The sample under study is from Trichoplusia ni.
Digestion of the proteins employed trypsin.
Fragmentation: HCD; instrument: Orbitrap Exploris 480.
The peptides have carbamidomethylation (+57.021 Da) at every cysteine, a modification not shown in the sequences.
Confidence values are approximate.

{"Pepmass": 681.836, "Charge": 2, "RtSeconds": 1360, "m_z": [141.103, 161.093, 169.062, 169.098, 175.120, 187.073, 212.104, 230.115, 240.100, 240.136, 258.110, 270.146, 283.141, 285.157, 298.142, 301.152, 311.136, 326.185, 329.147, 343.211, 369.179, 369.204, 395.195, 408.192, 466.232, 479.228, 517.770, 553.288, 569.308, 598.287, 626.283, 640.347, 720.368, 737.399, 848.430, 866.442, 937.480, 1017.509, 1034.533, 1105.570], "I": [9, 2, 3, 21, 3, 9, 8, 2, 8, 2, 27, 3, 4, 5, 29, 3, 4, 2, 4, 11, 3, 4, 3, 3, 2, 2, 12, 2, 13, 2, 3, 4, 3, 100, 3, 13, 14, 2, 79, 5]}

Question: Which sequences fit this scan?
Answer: EGAAPAEPAPEPAR, 0.99

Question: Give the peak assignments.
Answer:
mz,ion
737.399,y7
1034.533,y10
298.142,PAE internal
258.110,b3
169.098,AP internal
937.480,y9
569.308,y5
866.442,y8
517.770,y10(2+)
343.211,y3
141.103,AP-CO internal
187.073,b2
240.100,b3-H2O
1105.570,y11
329.147,b4
640.347,y6
311.136,b4-H2O
369.204,y7(2+)
175.120,y1
301.152,a4
369.179,APAE internal
395.195,PAEP internal
848.430,y8-H2O
408.192,b5-H2O
720.368,y7-NH3
626.283,b7
169.062,b2-H2O
553.288,y11(2+)
240.136,AAP internal
479.228,b6-H2O
466.232,PAEPA internal
326.185,y3-NH3
230.115,a3
1017.509,y10-NH3
598.287,a7